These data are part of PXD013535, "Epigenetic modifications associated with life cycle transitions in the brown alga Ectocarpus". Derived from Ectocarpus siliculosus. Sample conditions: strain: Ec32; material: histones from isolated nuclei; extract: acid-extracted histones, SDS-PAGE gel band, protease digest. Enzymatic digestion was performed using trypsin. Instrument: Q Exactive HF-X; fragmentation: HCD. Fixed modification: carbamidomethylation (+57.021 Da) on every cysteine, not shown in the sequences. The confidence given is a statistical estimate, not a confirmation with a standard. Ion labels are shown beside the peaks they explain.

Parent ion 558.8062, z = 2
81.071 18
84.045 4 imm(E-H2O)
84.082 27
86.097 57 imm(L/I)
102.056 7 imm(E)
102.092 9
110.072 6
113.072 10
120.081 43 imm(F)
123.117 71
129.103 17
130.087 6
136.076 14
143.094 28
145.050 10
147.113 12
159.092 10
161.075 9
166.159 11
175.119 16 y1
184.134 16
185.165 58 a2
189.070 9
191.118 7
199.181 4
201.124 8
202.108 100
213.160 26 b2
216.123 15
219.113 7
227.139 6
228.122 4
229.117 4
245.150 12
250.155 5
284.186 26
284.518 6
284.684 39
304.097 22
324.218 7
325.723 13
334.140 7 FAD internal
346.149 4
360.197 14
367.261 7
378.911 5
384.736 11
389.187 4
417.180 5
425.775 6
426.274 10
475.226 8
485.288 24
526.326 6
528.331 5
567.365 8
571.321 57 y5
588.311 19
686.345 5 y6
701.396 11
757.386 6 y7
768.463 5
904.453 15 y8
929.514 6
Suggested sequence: LVFADPGLER (99%)
Mods: none
Matched intensity: 29%
Order not fixed by the main ion series: L1-V2, P6-E9